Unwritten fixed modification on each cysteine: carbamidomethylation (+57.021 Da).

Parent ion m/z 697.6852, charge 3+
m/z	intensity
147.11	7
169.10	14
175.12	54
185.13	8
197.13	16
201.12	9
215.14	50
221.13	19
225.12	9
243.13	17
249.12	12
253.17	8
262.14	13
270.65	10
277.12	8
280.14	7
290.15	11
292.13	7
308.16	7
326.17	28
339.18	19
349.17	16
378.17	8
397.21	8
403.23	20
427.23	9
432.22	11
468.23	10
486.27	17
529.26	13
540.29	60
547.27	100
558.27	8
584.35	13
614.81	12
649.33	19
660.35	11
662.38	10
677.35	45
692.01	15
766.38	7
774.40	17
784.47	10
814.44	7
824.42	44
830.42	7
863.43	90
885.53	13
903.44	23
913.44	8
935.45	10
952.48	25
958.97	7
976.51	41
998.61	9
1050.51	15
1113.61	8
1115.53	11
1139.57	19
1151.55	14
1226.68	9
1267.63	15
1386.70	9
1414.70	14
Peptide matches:
* LRTDYVDLYQFHHIDR 99%
Calculated mass: 2090.0334 Da; Error: +0.2 ppm; Matched intensity: 53%; Cleavages seen: 11 of 15; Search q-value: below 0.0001; Protein match: Oxidoreductase aldo/keto reductase family (MXAN_0678, Q1DEH7); Taxon: Myxococcus xanthus; Measured neutral mass: 2090.034 Da
Fragment ions:
175.12,y(1)
253.17,b(2)-17
270.65,y(4)(2+)
290.15,y(2)
292.13,internal YQ
339.18,y(5)(2+)
378.17,internal DYV
403.23,y(3)
432.22,b(7)(2+)
468.23,y(7)-17(2+)
486.27,b(4)
540.29,y(4)
558.27,y(8)(2+)
614.81,y(9)(2+)
649.33,b(5)
677.35,y(5)
692.01,parent-17(3+)
824.42,y(6)
863.43,b(7)
935.45,y(7)-17
952.48,y(7)
958.97,b(15)(2+)
976.51,b(8)
1115.53,y(8)
1139.57,b(9)
1267.63,b(10)
1386.70,a(11)
1414.70,b(11)

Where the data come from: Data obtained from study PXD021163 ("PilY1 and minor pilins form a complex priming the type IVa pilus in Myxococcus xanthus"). organism=Myxococcus xanthus DK 1622. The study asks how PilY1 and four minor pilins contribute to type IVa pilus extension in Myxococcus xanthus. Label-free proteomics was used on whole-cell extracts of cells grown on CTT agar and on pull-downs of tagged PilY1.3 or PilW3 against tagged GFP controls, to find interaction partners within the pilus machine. Sample details: strain: DK1622 derivative. Proteolytic enzyme: trypsin. The peptides were measured on Q Exactive.